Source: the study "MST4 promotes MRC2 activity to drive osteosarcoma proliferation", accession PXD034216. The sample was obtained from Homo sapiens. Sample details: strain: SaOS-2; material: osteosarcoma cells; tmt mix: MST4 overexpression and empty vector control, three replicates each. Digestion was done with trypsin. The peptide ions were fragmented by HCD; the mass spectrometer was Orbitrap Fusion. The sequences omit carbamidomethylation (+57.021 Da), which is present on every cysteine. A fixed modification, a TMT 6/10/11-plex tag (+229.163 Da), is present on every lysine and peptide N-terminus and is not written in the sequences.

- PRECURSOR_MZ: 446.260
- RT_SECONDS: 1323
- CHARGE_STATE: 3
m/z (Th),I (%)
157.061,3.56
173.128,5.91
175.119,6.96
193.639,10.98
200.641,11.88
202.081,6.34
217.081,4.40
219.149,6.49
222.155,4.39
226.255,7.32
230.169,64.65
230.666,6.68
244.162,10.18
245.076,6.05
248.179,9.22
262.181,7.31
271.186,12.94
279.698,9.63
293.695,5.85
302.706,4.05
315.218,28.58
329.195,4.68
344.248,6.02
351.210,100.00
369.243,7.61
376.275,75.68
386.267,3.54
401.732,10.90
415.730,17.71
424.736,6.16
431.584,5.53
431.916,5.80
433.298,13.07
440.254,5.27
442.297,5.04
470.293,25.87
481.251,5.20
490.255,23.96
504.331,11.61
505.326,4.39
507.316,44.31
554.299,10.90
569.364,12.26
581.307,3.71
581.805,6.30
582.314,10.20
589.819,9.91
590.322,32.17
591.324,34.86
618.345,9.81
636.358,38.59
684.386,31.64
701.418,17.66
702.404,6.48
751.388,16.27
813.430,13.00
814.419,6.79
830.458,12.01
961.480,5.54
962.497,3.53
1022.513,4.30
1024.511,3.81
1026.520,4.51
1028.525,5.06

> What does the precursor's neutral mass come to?
It comes to 1335.758 Da, via (m/z − 1.00728) × 3.

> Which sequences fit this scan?
RTVDEMK
P(correct): 0.99

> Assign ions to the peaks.
376.275 is y1, 507.316 is y2, 636.358 is y3, 751.388 is y4, 386.267 is b1, 193.639 is b1^2, 244.162 is b2^2, 293.695 is b3^2, 701.418 is b4, 351.210 is b4^2, 830.458 is b5, 415.730 is b5^2, 481.251 is b6^2, 618.345 is y3-18, 470.293 is b2-17, 569.364 is b3-17, 684.386 is b4-17, 813.430 is b5-17, 440.254 is parent-18^3, 217.081 is DE-28 internal, 245.076 is DE internal, 230.169 is cleaved tag

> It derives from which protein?
Negative elongation factor A (NELFA, Q9H3P2), residues 66 to 72.

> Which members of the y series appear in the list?
y1, y2, y3 and y4.

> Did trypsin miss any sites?
missed=1; after R1.

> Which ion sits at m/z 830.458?
The ion b5 accounts for m/z 830.458: the first 5 residues (RTVDE), charge 1+.